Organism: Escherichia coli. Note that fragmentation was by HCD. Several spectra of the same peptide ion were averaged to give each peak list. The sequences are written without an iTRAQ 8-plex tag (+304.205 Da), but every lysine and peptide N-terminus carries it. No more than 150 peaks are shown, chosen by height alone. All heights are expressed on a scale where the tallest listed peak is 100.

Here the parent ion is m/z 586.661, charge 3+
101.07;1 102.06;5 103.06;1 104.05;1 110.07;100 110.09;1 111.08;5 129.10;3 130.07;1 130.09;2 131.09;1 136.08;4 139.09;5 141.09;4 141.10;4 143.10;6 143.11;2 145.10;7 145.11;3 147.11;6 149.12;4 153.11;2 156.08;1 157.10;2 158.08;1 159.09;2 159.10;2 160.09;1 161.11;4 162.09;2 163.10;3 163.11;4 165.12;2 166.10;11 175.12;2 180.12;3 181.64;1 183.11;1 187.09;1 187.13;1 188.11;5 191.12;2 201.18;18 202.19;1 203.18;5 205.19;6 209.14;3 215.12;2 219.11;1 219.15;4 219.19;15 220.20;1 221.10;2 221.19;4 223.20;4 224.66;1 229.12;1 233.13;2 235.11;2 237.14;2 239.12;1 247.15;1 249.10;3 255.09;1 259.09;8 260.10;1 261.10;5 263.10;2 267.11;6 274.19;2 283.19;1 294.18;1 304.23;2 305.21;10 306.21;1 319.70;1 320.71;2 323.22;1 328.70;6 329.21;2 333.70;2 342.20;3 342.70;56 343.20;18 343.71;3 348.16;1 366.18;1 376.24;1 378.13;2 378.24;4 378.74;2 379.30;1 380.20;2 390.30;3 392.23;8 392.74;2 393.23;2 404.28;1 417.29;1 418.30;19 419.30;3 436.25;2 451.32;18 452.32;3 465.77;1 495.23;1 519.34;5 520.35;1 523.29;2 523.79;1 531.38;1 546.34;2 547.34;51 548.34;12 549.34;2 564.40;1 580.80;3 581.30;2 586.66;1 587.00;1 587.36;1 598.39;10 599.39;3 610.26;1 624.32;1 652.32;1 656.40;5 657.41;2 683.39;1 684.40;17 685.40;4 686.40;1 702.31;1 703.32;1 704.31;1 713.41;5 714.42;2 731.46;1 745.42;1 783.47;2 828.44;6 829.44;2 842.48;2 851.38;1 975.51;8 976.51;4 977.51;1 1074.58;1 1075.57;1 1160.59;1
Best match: IEHVFDDFK
Posterior probability: 0.99
Formula: C68[13C]14H124N18[15N]2O22
Monoisotopic mass: 1756.9609 Da
Explained intensity: 65%
Taxon: Escherichia coli
Order not fixed by the main ion series: none
What each peak is:
- imm(E), 102.06
- imm(H), 110.07
- imm(H) isotope, 111.08
- HV-CO internal, 209.14
- VF-CO internal, 219.15
- FD-CO internal, 235.11
- HV internal, 237.14
- EH-CO internal, 239.12
- VF internal, 247.15
- EH-H2O internal, 249.10
- FD internal, 263.10
- EH internal, 267.11
- whole tag, 305.21
- whole tag isotope, 306.21
- b3-H2O++, 333.70
- b3++, 342.70
- b3++ isotope, 343.20
- b3++ 2nd isotope, 343.71
- EHV-H2O internal, 348.16
- EHV internal, 366.18
- FDD internal, 378.13
- a1, 390.30
- b4++, 392.23
- b4++ isotope, 392.74
- b1, 418.30
- b1 isotope, 419.30
- y1, 451.32
- y1 isotope, 452.32
- b5++, 465.77
- a2, 519.34
- a2 isotope, 520.35
- b6++, 523.29
- b6++ isotope, 523.79
- b2, 547.34
- b2 isotope, 548.34
- b2 2nd isotope, 549.34
- b7++, 580.80
- b7++ isotope, 581.30
- prec+++, 586.66
- prec+++ isotope, 587.00
- y2, 598.39
- y2 isotope, 599.39
- a3, 656.40
- a3 isotope, 657.41
- b3, 684.40
- b3 isotope, 685.40
- b3 2nd isotope, 686.40
- y3, 713.41
- y3 isotope, 714.42
- b4, 783.47
- y4, 828.44
- y4 isotope, 829.44
- y5, 975.51
- y5 isotope, 976.51
- y5 2nd isotope, 977.51
- y6, 1074.58
- y6 isotope, 1075.57
- b7, 1160.59